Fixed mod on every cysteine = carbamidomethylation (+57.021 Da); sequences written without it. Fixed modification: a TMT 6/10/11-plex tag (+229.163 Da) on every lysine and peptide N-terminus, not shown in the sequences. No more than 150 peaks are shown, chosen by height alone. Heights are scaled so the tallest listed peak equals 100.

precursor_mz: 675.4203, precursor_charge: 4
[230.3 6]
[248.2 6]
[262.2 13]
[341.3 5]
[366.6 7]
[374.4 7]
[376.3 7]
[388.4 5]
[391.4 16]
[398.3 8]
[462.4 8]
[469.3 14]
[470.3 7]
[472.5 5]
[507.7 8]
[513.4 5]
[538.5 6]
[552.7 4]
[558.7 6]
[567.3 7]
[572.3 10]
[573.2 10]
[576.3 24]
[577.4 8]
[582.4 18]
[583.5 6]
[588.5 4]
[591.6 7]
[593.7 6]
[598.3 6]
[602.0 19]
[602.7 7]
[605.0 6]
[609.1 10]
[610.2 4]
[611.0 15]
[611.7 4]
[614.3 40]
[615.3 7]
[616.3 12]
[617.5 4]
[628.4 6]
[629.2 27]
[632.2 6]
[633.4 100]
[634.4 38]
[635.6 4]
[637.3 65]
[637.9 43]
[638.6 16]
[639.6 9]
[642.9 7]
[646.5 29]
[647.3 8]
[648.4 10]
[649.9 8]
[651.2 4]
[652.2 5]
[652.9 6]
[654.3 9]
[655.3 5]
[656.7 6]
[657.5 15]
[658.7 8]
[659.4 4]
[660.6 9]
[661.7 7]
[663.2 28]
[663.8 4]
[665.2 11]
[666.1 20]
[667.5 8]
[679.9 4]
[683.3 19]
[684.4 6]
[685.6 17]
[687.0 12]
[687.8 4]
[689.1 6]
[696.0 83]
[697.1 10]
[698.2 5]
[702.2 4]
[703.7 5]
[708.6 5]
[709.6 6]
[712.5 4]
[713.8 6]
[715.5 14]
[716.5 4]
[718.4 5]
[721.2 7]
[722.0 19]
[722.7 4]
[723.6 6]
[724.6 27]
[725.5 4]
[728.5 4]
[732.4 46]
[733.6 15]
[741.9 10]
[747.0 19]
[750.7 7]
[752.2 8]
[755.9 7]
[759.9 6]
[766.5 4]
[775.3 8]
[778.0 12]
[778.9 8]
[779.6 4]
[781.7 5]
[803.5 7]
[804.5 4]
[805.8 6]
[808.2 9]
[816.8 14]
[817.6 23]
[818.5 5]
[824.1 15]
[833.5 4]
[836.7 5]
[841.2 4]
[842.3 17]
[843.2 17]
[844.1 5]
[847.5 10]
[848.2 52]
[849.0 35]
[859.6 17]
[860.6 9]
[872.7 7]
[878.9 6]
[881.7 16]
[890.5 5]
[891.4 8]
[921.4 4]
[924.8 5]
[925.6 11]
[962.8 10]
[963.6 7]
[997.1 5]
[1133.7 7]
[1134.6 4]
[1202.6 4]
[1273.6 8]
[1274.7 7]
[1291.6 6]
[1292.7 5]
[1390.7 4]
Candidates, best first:
1) TSKPAAEILIKPQEEK [very strong]
Mods: only the fixed ones | Molecular formula: C111[13C]16H216N24[15N]4O34 | Theoretical neutral mass: 2697.6452 Da | Mass error: +2.6 ppm | Backbone bonds with an ion: 10 of 15 | Protein: Proliferation marker protein Ki-67 (Mki67, E9PVX6) | Residues: 3107-3122
Annotated peaks:
376.3  y1
859.6  y5
609.1  y6++
722.0  y8++
843.2  y10++
962.8  y13++
872.7  b4
507.7  b6++
572.3  b7++
629.2  b8++
685.6  b9++
741.9  b10++
614.3  b11+++
732.4  b14+++
616.3  y3-H2O
925.6  b5-H2O
860.6  y5 iso1

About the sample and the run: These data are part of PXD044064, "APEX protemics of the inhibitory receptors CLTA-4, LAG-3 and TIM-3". Organism(s): Mus musculus. Proteins were proteolysed with trypsin. Run on Orbitrap Fusion, fragmented with CID. Low-resolution MS/MS; allow 0.5 m/z on fragment masses.